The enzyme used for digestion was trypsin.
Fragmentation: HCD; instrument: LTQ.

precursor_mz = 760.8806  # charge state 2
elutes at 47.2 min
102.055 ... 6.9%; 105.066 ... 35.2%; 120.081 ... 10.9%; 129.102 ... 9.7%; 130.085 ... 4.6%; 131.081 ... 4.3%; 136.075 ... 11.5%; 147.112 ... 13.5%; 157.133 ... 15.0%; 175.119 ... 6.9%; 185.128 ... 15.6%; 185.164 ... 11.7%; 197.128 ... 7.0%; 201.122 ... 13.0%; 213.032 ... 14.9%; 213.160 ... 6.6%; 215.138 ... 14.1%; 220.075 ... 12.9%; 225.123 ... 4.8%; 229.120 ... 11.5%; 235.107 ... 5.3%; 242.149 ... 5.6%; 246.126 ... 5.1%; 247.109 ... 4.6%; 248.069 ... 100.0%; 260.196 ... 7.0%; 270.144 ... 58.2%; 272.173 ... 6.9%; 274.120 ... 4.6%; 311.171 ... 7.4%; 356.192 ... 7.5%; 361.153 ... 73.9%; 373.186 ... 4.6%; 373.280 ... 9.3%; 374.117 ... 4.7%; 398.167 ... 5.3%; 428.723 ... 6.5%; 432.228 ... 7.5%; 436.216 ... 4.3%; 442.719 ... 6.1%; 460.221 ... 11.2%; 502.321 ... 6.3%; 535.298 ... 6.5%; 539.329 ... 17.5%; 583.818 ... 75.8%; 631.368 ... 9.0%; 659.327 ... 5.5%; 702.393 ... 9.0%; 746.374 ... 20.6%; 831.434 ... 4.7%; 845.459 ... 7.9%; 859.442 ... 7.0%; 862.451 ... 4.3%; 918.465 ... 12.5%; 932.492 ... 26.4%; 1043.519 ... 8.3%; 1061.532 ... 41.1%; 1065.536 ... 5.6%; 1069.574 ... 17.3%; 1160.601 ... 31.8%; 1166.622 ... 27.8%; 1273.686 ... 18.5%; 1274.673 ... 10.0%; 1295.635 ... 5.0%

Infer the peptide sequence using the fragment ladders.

The precursor m/z of 760.8806 at charge 2+ translates to a neutral mass of 1519.747 Da.

y series | from C-terminus | start H2O + H+ (19.018):
y1 147.112: +128.094 = K
y2 260.196: +113.084 = L/I
y3 373.280: +113.084 = L/I
y4 502.321: +129.041 = E
y5 631.368: +129.047 = E
y7 845.459: +214.091 = a gap that could be D + V
y8 932.492: +87.033 = S
y9 1061.532: +129.040 = E
y10 1160.601: +99.069 = V
y11 1273.686: +113.085 = L/I
Mass difference, last y ion to MH+: 247.07 = a gap that could be C(+57.02) + S

b-ion ladder, read starting at the N-terminus, from a single proton (1.007):
b2 248.069: +247.062 = a gap that could be C(+57.02) + S
b3 361.153: +113.084 = L/I
b4 460.221: +99.068 = V

The steps fix [247.062 Da]LVES[214.091 Da]EELLK, where a mass stands for residues that they leave open. Read L as L or I.

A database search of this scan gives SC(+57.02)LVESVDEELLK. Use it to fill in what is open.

Gap 247.062 -> SC(+57.02) (247.063)
Gap 214.091 -> VD (214.095)
Total: 1519.744 Da calculated, 1519.747 Da from the precursor.

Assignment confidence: very strong, 99%
Matched peaks:
immonium E	102.055
y1-H2O	129.102
y1-NH3	130.085
y1	147.112
a2	220.075
b2	248.069
y2	260.196
b3	361.153
internal-C(+57.02)LV	373.186
y3	373.280
internal-DEE	374.117
a4	432.228
b4	460.221
y4	502.321
y5	631.368
y7	845.459
y8	932.492
y9-H2O	1043.519
y9	1061.532
y10	1160.601
y11	1273.686
Probable second peptide in the scan: ALGNPPLLSSWNPR/2 at m/z 761.41, with y1 175.119, b2 185.128, b3 242.149, y2 272.173, b4 356.192, y5 659.327, y7 859.442, y9 1069.574, y10 1166.622